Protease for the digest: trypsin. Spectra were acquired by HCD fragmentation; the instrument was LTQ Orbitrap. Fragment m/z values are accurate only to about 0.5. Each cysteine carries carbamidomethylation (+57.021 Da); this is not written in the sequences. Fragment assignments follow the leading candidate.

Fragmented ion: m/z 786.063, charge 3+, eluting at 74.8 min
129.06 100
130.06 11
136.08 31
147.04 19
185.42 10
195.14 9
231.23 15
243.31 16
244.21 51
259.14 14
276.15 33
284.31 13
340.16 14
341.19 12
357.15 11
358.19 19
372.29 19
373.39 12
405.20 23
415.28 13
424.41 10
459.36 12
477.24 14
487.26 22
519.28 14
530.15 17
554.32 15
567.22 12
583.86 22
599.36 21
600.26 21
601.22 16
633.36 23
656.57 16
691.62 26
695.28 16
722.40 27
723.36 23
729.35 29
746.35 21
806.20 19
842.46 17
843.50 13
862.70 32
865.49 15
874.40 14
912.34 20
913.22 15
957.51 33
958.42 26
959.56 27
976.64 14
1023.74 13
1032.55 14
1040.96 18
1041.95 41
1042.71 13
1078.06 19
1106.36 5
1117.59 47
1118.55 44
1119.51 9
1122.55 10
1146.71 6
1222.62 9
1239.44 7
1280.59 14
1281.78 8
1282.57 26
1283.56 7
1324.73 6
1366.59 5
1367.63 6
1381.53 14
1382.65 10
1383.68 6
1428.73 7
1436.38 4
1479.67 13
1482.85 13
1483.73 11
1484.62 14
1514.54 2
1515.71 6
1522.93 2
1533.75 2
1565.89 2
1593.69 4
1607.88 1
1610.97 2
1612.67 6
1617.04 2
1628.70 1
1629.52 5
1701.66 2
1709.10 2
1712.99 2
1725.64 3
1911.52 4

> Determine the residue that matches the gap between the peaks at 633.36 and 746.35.
Difference 112.99, in line with leucine or isoleucine (L/I) (residue mass 113.08).

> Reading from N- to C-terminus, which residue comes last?
That is lysine (K).

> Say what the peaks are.
147.04: y(1)
244.21: y(2)
372.29: y(3)
487.26: y(4)
729.35: y(6)
842.46: y(7)
957.51: y(8)
1117.59: y(9)
1280.59: y(10)
862.70: y(14)++
912.34: y(15)++
976.64: y(16)++
1040.96: y(17)++
276.15: b(2)
405.20: b(3)
633.36: b(5)
746.35: b(6)
874.40: b(7)
1514.54: b(12)
129.06: y(1)-H2O
1593.69: y(13)-NH3
259.14: b(2)-NH3
1222.62: b(10)-NH3
691.62: y(11)++ or b(11)-H2O++
1381.53: y(11) or b(11)-H2O
136.08: imm. Y
1281.78: y(10) isotope

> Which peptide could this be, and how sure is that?
* FKEEVLQTTYCDIELDKPK, 99%

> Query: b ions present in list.
b2, b3, b5, b6, b7 and b12.

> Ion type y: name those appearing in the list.
y1, y2, y3, y4, y6, y7, y8, y9, y10, y14, y15, y16 and y17.

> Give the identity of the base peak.
The identity of the m/z 129.06 peak is y(1)-H2O: the last residue (K), charge 1+ after loss of water.

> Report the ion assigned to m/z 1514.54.
Peak at m/z 1514.54, assigned b(12): the first 12 residues (FKEEVLQTTYCD), charge 1+.